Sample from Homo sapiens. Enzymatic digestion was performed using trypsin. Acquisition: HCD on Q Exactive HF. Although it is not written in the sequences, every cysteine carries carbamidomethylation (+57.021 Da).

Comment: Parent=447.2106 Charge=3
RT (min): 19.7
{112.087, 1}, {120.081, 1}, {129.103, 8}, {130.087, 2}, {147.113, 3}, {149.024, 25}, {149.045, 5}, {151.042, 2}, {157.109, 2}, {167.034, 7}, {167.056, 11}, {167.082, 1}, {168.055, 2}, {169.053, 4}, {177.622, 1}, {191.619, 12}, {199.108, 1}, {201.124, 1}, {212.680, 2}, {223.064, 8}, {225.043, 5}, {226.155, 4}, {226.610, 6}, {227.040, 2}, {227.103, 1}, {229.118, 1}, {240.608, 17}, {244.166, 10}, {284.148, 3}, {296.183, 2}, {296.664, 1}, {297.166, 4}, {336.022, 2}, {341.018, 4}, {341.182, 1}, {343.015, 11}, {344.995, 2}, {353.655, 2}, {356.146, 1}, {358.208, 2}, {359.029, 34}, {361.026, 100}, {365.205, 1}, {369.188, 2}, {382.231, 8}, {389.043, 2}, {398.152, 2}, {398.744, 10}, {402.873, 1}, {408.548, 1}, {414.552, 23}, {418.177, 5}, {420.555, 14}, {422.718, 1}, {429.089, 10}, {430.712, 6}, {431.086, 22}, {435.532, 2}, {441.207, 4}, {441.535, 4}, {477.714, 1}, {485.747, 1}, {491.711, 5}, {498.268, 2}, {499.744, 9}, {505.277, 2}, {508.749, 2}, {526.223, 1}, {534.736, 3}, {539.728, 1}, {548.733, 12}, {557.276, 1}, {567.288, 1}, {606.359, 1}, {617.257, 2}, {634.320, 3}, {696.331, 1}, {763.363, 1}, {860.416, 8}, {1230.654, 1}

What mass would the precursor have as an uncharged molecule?
1338.610 Da, the result of (m/z minus 1.00728) times 3.

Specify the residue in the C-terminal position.
Lysine (K)

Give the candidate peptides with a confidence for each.
RRS[+79.9663]PEEFNPK - very strong

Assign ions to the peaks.
112.087 immonium R-NH3; 120.081 immonium F; 129.103 y1-H2O; 130.087 y1-NH3; 147.113 y1; 157.109 b2(2+); 191.619 b3-H3PO4(2+); 226.155 y2-H2O; 240.608 b3(2+); 244.166 y2; 296.183 b2-NH3; 341.182 y3-NH3; 353.655 b5(2+); 356.146 internal-PEE; 358.208 y3; 369.188 b6-H3PO4(2+); 382.231 b3-H3PO4; 414.552 prec-H3PO4(3+); 418.177 b6(2+); 430.712 y7(2+); 441.207 prec-H2O(3+); 441.535 prec-NH3(3+); 491.711 b7(2+); 499.744 b8-H3PO4(2+); 505.277 y4; 539.728 b8-H2O(2+); 548.733 b8(2+); 617.257 internal-PEEFN; 634.320 y5; 763.363 y6; 860.416 y7

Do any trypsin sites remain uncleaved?
2 in total, after R1 and R2.

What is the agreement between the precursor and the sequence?
The deviation from the calculated m/z of 447.2100 is +1.3 ppm.

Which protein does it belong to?
TBC1 domain family member 9 (TBC1D9, Q6ZT07), residues 469 to 478.

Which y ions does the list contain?
y1, y2, y3, y4, y5, y6 and y7.